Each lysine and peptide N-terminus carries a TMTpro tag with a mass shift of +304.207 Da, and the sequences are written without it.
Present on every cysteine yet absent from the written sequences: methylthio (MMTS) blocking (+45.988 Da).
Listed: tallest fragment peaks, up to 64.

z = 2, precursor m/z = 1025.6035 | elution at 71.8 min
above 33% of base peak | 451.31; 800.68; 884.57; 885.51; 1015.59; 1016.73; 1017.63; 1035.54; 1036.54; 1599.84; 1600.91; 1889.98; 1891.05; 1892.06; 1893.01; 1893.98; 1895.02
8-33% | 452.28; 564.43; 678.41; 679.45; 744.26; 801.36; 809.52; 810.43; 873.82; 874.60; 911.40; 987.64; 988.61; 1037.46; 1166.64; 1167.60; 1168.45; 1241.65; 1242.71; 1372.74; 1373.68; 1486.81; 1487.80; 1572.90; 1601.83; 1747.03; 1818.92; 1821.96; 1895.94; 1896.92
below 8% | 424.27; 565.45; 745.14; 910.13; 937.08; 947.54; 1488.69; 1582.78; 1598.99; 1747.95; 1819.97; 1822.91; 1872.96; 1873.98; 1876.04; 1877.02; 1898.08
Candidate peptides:
#1 FKMPEMNIK (99%)
Mods: only the fixed ones | Theoretical neutral mass: 2049.1937 Da | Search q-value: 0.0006
Annotation:
a1: 424.27
y1: 451.31
b1: 452.28
y2: 564.43
y3: 678.41
y4: 809.52
y4 13C: 810.43
b2: 884.57
a3: 987.64
b3: 1015.59
parent-H2O^2+: 1016.73
y6: 1035.54
y6 13C: 1036.54
y7: 1166.64
b5: 1241.65
b6: 1372.74
b7: 1486.81
b8-NH3: 1582.78
y8: 1598.99
b8: 1599.84

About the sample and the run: The sample is from Homo sapiens. Sample details: strain: neuroblastoma cell line expressing inducible ALK-BirA*; material: cells; extract: streptavidin pull-down of biotinylated proteins. The digestion used trypsin. Acquisition: CID on Orbitrap Fusion Lumos. The fragment scans are low resolution (about ±0.5 m/z).